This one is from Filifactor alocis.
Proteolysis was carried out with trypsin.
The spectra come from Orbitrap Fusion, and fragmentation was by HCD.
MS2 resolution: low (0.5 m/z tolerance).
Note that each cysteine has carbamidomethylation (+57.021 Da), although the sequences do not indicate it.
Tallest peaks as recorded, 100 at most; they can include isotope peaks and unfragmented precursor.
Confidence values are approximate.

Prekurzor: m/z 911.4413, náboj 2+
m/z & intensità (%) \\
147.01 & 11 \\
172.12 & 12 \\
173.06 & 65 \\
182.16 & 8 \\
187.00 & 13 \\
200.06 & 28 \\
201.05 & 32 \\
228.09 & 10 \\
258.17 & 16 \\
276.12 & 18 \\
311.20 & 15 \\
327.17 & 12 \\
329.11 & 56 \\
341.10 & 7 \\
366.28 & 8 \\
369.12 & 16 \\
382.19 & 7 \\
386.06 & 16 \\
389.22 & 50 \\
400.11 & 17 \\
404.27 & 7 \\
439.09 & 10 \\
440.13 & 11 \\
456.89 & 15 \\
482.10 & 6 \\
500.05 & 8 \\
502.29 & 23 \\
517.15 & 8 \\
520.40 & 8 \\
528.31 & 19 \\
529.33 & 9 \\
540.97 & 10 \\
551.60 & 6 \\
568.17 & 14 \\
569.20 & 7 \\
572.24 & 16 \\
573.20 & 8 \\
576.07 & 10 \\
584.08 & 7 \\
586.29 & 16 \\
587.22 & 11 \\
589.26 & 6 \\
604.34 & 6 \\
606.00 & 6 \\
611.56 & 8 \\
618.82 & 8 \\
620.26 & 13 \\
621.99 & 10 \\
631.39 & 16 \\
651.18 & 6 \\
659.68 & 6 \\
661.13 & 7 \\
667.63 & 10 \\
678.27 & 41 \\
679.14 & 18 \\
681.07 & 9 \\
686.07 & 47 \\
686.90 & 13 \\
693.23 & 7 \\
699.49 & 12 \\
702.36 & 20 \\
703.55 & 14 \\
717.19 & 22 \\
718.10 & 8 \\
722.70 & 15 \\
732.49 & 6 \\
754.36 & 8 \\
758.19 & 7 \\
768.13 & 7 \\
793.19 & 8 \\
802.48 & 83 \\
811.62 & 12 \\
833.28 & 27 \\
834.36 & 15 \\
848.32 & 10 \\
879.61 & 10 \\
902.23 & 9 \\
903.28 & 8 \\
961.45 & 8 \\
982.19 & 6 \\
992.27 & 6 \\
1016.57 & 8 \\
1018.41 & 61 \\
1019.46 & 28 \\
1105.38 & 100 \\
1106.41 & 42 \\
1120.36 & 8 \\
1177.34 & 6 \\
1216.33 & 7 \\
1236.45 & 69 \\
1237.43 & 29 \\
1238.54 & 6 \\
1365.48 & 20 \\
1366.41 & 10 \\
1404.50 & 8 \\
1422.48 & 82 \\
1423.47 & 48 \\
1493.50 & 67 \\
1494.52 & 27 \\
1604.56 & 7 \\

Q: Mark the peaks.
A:
147.01 y1
173.06 a2
201.05 b2
276.12 y2
311.20 b3-H2O
329.11 b3
382.19 b4-H2O
389.22 y3
400.11 b4
439.09 b5-H2O
440.13 b5-NH3
456.89 b5
502.29 y4
568.17 b6-H2O
586.29 b6
618.82 y11++
631.39 y5
702.36 y6
717.19 b7
718.10 b7 iso1
802.48 y15-H2O++
811.62 y15++
833.28 y7
834.36 y7 iso1
902.23 precursor-H2O++
961.45 y8
1018.41 y9
1019.46 y9 iso1
1105.38 y10
1106.41 y10 iso1
1120.36 b11
1236.45 y11
1237.43 y11 iso1
1365.48 y12
1366.41 y12 iso1
1404.50 y13-H2O
1422.48 y13
1423.47 y13 iso1
1493.50 y14
1494.52 y14 iso1
1604.56 y15-NH3

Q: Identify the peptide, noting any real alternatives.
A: TVQAGEMSGQMAEIIEK (confidence 0.99)

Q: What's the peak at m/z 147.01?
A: m/z 147.01 is assigned as y1, that is, the last residue (K), charge 1+.